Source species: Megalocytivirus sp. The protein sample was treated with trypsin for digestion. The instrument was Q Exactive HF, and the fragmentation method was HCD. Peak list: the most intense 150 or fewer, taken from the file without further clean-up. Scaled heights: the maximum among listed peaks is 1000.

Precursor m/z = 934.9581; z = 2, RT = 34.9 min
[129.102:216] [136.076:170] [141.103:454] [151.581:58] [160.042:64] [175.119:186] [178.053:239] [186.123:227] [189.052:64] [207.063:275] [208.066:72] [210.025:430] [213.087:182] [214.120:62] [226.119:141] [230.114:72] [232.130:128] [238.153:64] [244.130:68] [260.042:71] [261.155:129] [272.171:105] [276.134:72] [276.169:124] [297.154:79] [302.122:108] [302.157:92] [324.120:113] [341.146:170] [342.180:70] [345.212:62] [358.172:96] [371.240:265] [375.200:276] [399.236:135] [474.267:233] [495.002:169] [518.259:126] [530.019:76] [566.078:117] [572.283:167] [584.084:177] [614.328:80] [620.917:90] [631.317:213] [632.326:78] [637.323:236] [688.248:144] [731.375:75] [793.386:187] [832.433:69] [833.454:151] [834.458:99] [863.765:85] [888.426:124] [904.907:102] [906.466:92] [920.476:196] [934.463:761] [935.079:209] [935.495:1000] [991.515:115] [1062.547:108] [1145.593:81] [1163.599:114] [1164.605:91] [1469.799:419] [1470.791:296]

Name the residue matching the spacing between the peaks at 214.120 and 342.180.
For a gap of 128.060, the match is glutamine (Q), with residue mass 128.059.

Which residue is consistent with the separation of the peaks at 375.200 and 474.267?
Spacing 99.067 -> valine (V), residue mass 99.068.

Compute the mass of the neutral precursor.
Take the m/z, subtract 1.00728, multiply what remains by 2, and you get 1867.902 Da.

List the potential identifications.
NVQSNYTAASPVYVNNK
Probability correct: 0.99

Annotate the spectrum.
129.102 [y1-H2O], 136.076 [immonium Y], 186.123 [a2], 214.120 [b2], 230.114 [int(AAS)], 244.130 [y2-NH3], 261.155 [y2], 342.180 [b3], 358.172 [y3-NH3], 375.200 [y3], 474.267 [y4], 637.323 [y5], 833.454 [y7], 834.458 [y7 isotope], 920.476 [y8], 991.515 [y9], 1062.547 [y10], 1145.593 [y11-H2O], 1163.599 [y11], 1164.605 [y11 isotope]